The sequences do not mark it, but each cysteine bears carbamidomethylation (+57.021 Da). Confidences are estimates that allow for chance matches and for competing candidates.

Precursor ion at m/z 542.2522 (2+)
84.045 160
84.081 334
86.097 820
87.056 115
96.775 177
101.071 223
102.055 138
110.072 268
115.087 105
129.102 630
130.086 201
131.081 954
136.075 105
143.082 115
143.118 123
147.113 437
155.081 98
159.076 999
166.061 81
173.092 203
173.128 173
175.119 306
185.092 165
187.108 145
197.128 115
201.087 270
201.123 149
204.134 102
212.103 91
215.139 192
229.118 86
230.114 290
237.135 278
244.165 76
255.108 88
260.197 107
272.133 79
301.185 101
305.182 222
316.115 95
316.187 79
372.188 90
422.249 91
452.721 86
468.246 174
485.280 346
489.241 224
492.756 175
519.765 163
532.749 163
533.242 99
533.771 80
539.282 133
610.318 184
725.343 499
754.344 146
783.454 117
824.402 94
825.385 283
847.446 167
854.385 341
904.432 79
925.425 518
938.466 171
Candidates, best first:
1. SAAEDAAYSAK (99%)
Mods: none | Molecular formula: C45H70N12O19 | Mass error: +1.7 ppm | Matched intensity: 49% | Cleavages seen: 8 of 10 | Measured neutral mass: 1082.490 Da
Assignments: y1 +K 147.11; y3 +SA 305.18; y4 +Y 468.25; y5 +A 539.28; y6 +A 610.32; y7 +D 725.34; y8 +E 854.39; y9 +A 925.43; b2 +SA 159.08; b3 +A 230.11; y1-18 129.10; y1-17 130.09; y2-17 201.12; b3-18 212.10; a2 131.08; precursor-18^2+ 533.24; int(AED) 316.12; immonium E-18 84.05; immonium K-17 84.08; immonium E 102.06; immonium Y 136.08

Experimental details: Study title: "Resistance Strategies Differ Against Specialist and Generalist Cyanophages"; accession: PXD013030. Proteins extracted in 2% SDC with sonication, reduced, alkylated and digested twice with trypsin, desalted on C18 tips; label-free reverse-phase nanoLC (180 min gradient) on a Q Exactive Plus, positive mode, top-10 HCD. Experimental condition: organism: Synechococcus; treatment: cyanophage infection. Protein digestion was performed with trypsin. Method used for fragmentation: HCD.